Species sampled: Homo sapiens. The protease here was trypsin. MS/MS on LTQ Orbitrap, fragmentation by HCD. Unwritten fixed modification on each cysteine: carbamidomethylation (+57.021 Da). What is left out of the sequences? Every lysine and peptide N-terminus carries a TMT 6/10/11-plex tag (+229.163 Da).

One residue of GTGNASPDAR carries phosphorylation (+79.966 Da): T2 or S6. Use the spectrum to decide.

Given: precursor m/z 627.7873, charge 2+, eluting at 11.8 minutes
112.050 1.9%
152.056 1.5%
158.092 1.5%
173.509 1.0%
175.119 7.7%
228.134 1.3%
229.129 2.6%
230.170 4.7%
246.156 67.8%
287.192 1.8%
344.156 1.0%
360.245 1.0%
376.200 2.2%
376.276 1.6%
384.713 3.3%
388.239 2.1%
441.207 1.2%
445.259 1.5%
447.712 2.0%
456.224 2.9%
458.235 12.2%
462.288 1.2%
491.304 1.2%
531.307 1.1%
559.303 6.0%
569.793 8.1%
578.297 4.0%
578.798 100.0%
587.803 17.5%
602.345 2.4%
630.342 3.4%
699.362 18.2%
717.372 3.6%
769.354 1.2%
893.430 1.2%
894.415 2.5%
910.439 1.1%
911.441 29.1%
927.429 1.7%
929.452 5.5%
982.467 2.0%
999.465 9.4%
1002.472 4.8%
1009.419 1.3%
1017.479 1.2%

The modification is located at S6, i.e. GTGNAS[+79.9663]PDAR. It is S6, and not T2, that fits b2 at 388.239, b4 at 559.303 and b5 at 630.342.

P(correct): 99%
Peak identities: y1-NH3 (158.092), y1 (175.119), y2-NH3 (229.129), intact tag (230.170), y2 (246.156), b1 (287.192), y3-NH3 (344.156), a2 (360.245), b2 (388.239), y4-NH3 (441.207), b3 (445.259), y4 (458.235), a4 (531.307), b4 (559.303), precursor-H3PO4^2 (578.798), a5 (602.345), b5 (630.342), b6-H3PO4 (699.362), y8-H3PO4 (769.354), b8-H3PO4 (911.441), b8 (1009.419)